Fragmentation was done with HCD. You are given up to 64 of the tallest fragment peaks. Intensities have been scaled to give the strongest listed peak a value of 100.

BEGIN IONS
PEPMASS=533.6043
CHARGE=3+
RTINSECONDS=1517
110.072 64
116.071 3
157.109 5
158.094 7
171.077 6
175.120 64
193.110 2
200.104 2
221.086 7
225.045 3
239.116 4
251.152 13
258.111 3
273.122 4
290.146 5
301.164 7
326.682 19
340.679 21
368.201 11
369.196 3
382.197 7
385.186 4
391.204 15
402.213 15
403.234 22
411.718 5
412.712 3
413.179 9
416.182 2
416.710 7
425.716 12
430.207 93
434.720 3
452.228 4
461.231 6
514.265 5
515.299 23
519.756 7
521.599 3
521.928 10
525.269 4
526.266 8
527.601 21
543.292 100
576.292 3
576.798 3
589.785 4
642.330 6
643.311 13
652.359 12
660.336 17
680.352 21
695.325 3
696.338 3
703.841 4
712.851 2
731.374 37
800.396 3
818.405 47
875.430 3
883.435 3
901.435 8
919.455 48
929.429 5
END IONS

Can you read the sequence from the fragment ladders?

The precursor is at m/z 533.6043, its charge is 3+, and its neutral mass is 1597.791 Da.

Stepping through the y ions from the C-terminus, beginning from water plus a proton (19.018):
y1 175.120: +156.102 = R
y2 290.146: +115.026 = D
y3 403.234: +113.088 = L/I
y5 660.336: +257.102 = a gap that may be A + W, or C(+57.02) + P, or E + Q (this step gives no order)
y6 731.374: +71.038 = A
y7 818.405: +87.031 = S
y8 919.455: +101.050 = T
Difference between MH+ and the last y ion: 679.34 = an unassigned stretch

b ladder as read from the N-terminus, with a proton (1.007) as the base:
b 301.164: +300.157 = an unassigned stretch
b 430.207: +129.043 = E
b 543.292: +113.085 = L/I
b 680.352: +137.060 = H

Putting the steps together: <gap 300.157>ELHTSA<gap 257.102>LDR. This is not a full sequence. Any L could be I.

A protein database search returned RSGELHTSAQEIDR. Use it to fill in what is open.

RSG weighs 300.155, for the gap of 300.157.
QE weighs 257.101, for the gap of 257.102.
The peptide's calculated mass is 1597.781 Da.

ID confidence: 99%
Peak assignments: H immonium 110.072; y1-H2O 157.109; y1-NH3 158.094; y1 175.120; int AQ 200.104; int HT 239.116; int LH 251.152; int QE 258.111; y2-NH3 273.122; y2 290.146; b3 301.164; b6(2+) 340.679; b7-H2O(2+) 382.197; b7(2+) 391.204; a4 402.213; y3 403.234; b4-NH3 413.179; int SAQE 416.182; b8-H2O(2+) 425.716; b4 430.207; b8(2+) 434.720; b9-H2O(2+) 461.231; y4-H2O 514.265; a5 515.299; y9-H2O(2+) 519.756; b5-NH3 526.266; parent-H2O(3+) 527.601; b5 543.292; b11-H2O(2+) 589.785; y5-H2O 642.330; y5-NH3 643.311; a6 652.359; y5 660.336; b6 680.352; b13-H2O(2+) 703.841; b13(2+) 712.851; y6 731.374; y7-H2O 800.396; y7 818.405; y8-H2O 901.435; y8 919.455